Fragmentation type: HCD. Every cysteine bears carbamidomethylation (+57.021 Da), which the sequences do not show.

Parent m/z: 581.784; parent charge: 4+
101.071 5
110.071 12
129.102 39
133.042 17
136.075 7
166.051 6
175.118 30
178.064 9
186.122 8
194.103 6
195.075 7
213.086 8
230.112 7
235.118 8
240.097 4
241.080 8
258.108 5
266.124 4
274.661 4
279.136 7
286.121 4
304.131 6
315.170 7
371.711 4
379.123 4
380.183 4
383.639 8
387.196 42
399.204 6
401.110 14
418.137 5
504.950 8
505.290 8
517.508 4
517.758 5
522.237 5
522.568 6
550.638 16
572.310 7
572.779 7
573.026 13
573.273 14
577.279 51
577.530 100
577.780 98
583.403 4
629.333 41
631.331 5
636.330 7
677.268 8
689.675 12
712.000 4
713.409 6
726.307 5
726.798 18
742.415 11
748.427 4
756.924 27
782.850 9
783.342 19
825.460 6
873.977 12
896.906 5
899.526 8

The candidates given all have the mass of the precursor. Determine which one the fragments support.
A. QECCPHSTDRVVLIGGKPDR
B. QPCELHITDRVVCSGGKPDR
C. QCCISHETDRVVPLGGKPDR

Candidate A. The counts of b and y ions that match are 18 for A, 6 for B and 8 for C.

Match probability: 99%
Peak labels: 175.118: y1+, 387.196: y3+, 194.103: y3++, 572.310: y5+, 629.333: y6+, 315.170: y6++, 742.415: y7+, 371.711: y7++, 713.409: y13++, 756.924: y14++, 504.950: y14+++, 825.460: y15++, 550.638: y15+++, 873.977: y16++, 636.330: y17+++, 689.675: y18+++, 517.508: y18++++, 258.108: b2+, 418.137: b3+, 240.097: b2-H2O+, 241.080: b2-NH3+, 401.110: b3-NH3+, 677.268: b11-NH3++, 726.307: b12-H2O++, 726.798: b12-NH3++, 782.850: b13-H2O++, 783.342: b13-NH3++, 896.906: b16-NH3++, 101.071: a1+, 230.112: a2+, 577.279: parent-H2O++++, 577.530: parent-NH3++++, 186.122: GK internal, 213.086: PD internal, 235.118: PH internal, 110.071: immonium H, 133.042: immonium C(cam), 517.758: y18++++ M+1, 577.780: parent-NH3++++ M+1